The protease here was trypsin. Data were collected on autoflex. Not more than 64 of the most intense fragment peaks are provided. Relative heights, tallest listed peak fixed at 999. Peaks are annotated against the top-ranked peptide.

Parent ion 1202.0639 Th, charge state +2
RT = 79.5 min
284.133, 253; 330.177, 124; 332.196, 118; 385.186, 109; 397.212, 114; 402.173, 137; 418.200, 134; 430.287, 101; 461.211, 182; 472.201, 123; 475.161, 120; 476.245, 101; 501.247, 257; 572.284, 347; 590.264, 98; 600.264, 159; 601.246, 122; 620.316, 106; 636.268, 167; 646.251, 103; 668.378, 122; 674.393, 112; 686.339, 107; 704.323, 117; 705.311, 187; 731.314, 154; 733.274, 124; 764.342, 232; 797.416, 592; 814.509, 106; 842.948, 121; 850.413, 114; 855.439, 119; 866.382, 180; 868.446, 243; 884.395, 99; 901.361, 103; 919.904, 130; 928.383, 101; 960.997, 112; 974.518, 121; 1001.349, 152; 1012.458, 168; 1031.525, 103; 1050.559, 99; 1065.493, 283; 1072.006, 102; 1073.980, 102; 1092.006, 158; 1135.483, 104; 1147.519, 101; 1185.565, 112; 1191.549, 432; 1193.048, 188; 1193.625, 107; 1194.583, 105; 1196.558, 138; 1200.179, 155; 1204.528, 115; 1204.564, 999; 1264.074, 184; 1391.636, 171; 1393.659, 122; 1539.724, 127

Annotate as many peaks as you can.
{"284.133": "y3", "397.212": "y4", "668.378": "y7", "797.416": "y8", "868.446": "y9", "1031.525": "y10", "1191.549": "y11", "1391.636": "y13", "1065.493": "y19^2", "402.173": "b3", "764.342": "b6", "1012.458": "b8", "1194.583": "b10-H2O", "1193.048": "precursor-H2O^2"}

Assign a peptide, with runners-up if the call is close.
LC(cam)QSFQTFSIC(cam)YAETGLLGAH (0.99)

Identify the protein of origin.
Cytochrome b-c1 complex subunit 1, mitochondrial (UQCRC1, P31930), residues 337 to 357.

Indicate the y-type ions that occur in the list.
y3, y4, y7, y8, y9, y10, y11, y13 and y19.